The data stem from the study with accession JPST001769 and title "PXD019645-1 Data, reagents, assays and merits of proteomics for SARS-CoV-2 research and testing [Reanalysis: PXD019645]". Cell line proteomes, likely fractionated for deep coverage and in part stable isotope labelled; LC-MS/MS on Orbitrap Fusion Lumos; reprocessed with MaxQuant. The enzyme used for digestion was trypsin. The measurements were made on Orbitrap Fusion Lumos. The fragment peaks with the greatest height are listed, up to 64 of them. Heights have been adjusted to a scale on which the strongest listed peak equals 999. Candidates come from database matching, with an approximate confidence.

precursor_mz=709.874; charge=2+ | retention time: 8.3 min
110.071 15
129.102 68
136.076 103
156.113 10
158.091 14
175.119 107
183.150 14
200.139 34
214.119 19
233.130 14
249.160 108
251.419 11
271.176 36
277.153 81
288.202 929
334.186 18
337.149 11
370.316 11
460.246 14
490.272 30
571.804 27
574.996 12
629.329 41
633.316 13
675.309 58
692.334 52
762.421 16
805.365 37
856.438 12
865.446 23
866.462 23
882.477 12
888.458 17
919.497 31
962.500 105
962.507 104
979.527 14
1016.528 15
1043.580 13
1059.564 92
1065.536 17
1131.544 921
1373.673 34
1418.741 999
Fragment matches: 175.12 = y1 +R, 288.20 = y2 +L, 629.33 = y5 +PED, 882.48 = y7 +PR, 979.53 = y8 +P, 490.27 = y8++, 571.80 = y9++ +Y, 277.15 = b2 +LY, 1016.53 = b8, 1131.54 = b9 +D, 158.09 = y1-NH3, 271.18 = y2-NH3, 865.45 = y7-NH3, 962.51 = y8-NH3, 249.16 = a2, 1418.74 = precursor, 692.33 = int(PPRPED), 136.08 = immonium Y
Likeliest peptide: LYYPPRPEDLR
Posterior probability: 99%
Other contenders: nothing close
Modified residues: none
Bonds covered: 7 of 10
Measured neutral mass: 1417.733 Da